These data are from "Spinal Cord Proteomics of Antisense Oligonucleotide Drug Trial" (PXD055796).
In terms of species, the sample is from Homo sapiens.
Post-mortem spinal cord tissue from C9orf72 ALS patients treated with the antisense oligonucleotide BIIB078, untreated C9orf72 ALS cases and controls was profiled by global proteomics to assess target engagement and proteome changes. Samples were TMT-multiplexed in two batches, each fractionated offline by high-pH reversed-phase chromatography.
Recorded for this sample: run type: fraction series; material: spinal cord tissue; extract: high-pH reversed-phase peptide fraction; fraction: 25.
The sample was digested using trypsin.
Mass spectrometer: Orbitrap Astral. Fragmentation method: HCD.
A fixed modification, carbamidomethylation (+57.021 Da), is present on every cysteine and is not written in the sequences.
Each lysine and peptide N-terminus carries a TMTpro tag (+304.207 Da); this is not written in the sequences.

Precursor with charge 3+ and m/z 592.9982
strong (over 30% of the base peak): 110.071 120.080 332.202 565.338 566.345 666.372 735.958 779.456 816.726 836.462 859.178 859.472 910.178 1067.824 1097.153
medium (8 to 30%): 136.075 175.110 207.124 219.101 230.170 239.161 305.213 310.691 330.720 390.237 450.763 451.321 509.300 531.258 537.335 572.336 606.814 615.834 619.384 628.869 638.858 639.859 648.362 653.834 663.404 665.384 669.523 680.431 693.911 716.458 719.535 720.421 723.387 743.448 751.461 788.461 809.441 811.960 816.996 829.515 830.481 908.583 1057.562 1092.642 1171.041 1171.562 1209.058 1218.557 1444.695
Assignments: 566.345 [y2], 779.456 [b4], 666.372 [b3], 120.080 [immonium F], 332.202 [y3²⁺], 565.338 [b2], 305.213 [cleaved tag], 751.461 [a4], 720.421 [y4], 648.362 [b3-H2O], 136.075 [immonium Y], 1057.562 [b6], 451.321 [y1], 663.404 [y3], 537.335 [a2]
Proposed peptides:
1) PYTIMFGPDK (99%)
Calculated monoisotopic mass: 1775.9777 Da; Mass error: -2.8 ppm; Backbone bonds with an ion: 7 of 9; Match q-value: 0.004; Protein match: Calnexin (CANX, P27824); Measured neutral mass: 1775.973 Da; Termini: one end was not made by the enzyme